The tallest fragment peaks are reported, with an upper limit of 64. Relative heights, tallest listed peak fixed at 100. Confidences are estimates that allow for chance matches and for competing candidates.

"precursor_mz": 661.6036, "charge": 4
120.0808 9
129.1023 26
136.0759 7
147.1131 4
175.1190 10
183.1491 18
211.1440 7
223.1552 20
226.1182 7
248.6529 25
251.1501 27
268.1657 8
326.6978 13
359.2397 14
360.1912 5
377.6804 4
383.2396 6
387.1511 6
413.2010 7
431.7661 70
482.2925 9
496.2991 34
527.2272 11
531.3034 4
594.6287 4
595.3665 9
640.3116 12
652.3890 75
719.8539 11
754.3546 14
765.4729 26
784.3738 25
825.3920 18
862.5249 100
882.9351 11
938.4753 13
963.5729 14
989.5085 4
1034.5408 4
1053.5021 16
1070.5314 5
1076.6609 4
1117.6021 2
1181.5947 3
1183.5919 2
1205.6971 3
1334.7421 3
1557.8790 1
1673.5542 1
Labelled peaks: 175.1190 is y1 +R, 359.2397 is y3 +LA, 496.2991 is y4 +H, 248.6529 is y4++, 595.3665 is y5 +V, 652.3890 is y6 +G, 326.6978 is y6++, 765.4729 is y7 +L, 383.2396 is y7++, 862.5249 is y8 +P, 431.7661 is y8++, 963.5729 is y9 +T, 482.2925 is y9++, 1076.6609 is y10 +L, 1205.6971 is y11 +E, 1334.7421 is y12 +E, 251.1501 is b2 +HL, 527.2272 is b4 +M[Oxidation]E, 640.3116 is b5 +L, 754.3546 is b6 +N, 377.6804 is b6++, 825.3920 is b7 +A, 413.2010 is b7++, 938.4753 is b8 +L, 1053.5021 is b9 +D, 1181.5947 is b10 +K, 719.8539 is b12++ +QE, 784.3738 is b13++ +E, 594.6287 is b15+++ +LT, 989.5085 is b9-CH4SO, 1117.6021 is b10-CH4SO, 223.1552 is a2, 183.1491 is internal PL-CO, 211.1440 is internal PL, 268.1657 is internal PLG, 387.1511 is internal QEE
Possible peptides:
#1 HLM[Oxidation]ELNALDKQEELTPLGVHLAR (prob. 0.99)
Modified residues: oxidation on M3; Mass error: +0.1 ppm; Explained intensity: 88%; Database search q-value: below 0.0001; Organism: Homo sapiens; Observed mass: 2642.385 Da; Residues the ladder does not order: H1-L2, M3-E4, L21-A22

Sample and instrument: The sample was prepared from Homo sapiens. Recorded for this sample: strain: MDA-MB-231; material: cell lysate; extract: RNA pull-down with biotinylated antisense probe, on-bead tryptic digest. The protease here was trypsin. MS/MS on Orbitrap Exploris 480, fragmentation by HCD.